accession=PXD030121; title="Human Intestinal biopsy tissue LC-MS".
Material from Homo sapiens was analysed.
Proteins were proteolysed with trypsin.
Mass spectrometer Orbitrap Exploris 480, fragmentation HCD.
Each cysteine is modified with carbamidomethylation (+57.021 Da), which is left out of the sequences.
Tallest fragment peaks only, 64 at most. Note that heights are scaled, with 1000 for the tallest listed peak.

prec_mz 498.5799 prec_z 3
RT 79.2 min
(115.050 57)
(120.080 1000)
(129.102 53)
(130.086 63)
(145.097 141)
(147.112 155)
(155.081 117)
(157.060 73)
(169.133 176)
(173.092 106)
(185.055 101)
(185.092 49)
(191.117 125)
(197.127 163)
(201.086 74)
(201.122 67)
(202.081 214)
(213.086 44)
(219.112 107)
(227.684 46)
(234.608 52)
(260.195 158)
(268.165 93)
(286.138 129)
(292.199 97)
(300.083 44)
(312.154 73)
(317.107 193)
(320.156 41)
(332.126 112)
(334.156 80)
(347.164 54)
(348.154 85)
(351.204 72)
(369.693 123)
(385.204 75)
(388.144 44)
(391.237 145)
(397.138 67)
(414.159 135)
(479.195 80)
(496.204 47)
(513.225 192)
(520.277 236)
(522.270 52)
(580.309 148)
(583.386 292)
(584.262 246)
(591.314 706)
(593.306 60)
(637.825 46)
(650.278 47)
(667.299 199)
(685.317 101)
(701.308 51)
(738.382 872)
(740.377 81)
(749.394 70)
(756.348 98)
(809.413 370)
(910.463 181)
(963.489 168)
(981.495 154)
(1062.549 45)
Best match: SNDPVATAFAEMLK
Confidence: 99%
Modifications: none
Calculated monoisotopic mass: 1492.7232 Da
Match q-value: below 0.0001
Protein match: Tropomodulin-3 (TMOD3, Q9NYL9)
Neutral mass: 1492.718 Da
Fragment assignments:
147.112: y1
260.195: y2
391.237: y3
520.277: y4
591.314: y5
738.382: y6
369.693: y6 2+
809.413: y7
910.463: y8
981.495: y9
202.081: b2
317.107: b3
414.159: b4
513.225: b5
584.262: b6
685.317: b7
756.348: b8
129.102: y1-H2O
130.086: y1-NH3
963.489: y9-H2O
1062.549: y10-H2O
580.309: y11-H2O 2+
637.825: y12-H2O 2+
185.055: b2-NH3
300.083: b3-NH3
397.138: b4-NH3
496.204: b5-NH3
667.299: b7-H2O
145.097: int. AT-CO
155.081: int. AT-H2O
169.133: int. PV-CO
173.092: int. AT
185.092: int. DP-CO
191.117: int. AF-CO
197.127: int. PV
201.086: int. AE
213.086: int. DP
219.112: int. AF
268.165: int. PVA
312.154: int. DPV
320.156: int. TAF
332.126: int. AEM
348.154: int. FAE
479.195: int. FAEM
120.080: imm. F